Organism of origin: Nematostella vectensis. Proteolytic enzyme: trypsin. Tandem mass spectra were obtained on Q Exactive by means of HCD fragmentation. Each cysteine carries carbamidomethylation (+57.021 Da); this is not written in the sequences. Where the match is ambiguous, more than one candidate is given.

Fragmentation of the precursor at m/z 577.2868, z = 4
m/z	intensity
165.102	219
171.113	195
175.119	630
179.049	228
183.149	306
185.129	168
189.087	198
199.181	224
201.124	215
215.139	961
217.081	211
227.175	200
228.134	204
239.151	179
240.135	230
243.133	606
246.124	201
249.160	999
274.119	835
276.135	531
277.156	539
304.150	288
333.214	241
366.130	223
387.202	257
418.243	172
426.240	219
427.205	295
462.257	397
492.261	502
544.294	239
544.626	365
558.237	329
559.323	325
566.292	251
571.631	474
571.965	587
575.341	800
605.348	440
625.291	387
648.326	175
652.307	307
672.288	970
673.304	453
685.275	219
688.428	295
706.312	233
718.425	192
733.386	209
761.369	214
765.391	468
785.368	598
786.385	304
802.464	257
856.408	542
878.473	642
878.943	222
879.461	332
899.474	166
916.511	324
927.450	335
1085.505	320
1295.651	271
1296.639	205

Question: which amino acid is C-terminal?
R, arginine.

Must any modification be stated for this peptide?
Negative.

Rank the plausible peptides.
IESDYFQKPISAAALNMHDR
How sure: 99%

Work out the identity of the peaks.
175.12,y1
215.14,a2
243.13,b2
366.13,SDY internal
427.21,y3
558.24,y4
648.33,y12++
672.29,y5
761.37,b14++
785.37,y6
856.41,y7
927.45,y8
1085.51,y10
1295.65,y12

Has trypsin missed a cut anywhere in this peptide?
It has none.

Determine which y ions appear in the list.
y1, y3, y4, y5, y6, y7, y8, y10 and y12.

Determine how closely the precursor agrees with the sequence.
Theoretical m/z = 577.2863, thus error = +0.9 ppm.